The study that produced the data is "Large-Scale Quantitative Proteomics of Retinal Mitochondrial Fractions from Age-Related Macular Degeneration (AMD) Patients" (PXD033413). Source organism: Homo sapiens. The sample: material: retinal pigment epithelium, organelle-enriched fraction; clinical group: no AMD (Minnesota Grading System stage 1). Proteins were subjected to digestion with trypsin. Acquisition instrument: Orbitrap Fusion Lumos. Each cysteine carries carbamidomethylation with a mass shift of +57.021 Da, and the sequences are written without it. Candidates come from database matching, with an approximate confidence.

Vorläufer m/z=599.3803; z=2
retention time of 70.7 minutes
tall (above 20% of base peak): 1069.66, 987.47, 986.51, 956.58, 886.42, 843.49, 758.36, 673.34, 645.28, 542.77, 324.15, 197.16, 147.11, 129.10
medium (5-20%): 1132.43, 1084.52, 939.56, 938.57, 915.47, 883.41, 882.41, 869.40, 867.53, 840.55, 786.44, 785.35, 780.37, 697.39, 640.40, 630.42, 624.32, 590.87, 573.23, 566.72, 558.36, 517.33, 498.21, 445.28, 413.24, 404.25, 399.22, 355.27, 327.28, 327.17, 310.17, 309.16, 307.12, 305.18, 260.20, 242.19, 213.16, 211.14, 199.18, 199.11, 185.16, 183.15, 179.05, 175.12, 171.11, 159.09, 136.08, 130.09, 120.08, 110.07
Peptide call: SVLAAVVIANLK
Match probability: 0.90
Formula: C55H100N14O15
Share of listed intensity explained: 20%
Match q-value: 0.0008
Precursor neutral mass: 1196.746 Da
Stretches of unproven order: S1-V7, A9-N10
Matched peaks: 129.10 = y1-H2O, 130.09 = y1-NH3, 147.11 = y1, 242.19 = y2-H2O, 260.20 = y2, 445.28 = y4, 558.36 = y5, 590.87 = p-NH3 2+, 640.40 = b7, 938.57 = b10